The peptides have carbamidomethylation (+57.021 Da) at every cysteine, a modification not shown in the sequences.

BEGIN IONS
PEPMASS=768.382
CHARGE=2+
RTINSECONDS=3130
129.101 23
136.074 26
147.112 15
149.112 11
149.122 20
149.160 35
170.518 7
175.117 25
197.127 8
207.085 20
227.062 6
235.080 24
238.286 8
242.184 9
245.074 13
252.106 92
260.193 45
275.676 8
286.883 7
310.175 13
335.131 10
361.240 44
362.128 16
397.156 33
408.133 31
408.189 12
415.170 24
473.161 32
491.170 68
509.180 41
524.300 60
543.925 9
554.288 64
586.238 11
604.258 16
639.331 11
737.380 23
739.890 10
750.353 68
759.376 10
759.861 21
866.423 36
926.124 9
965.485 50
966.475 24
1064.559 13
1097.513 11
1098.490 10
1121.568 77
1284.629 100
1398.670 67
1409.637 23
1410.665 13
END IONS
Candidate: HNYGVVESFTVQR
Conf.: 99%
PTMs: none; Molecular formula: C68H102N20O21; Calculated monoisotopic mass: 1534.7528 Da; Intensity explained: 43%; Backbone bonds with an ion: 8 of 12; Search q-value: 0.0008; Protein's organism: Homo sapiens; Residues whose order the peaks leave open: S8-Q12
Matched peaks: y1 = 175.117, y6 = 737.380, y7 = 866.423, y8 = 965.485, y9 = 1064.559, y10 = 1121.568, y11 = 1284.629, y12 = 1398.670, b2 = 252.106, b3 = 415.170, b2-NH3 = 235.080, b3-H2O = 397.156, precursor-H2O^2 = 759.376, precursor-NH3^2 = 759.861, internal NYG = 335.131, Y immonium = 136.074

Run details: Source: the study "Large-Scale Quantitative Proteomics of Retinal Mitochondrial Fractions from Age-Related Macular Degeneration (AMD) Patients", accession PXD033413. The sample material stems from Homo sapiens. Conditions of this sample: material: retinal pigment epithelium, organelle-enriched fraction; clinical group: early AMD (Minnesota Grading System stage 2). Protease used: trypsin. Mass spectrometer used: Orbitrap Fusion Lumos.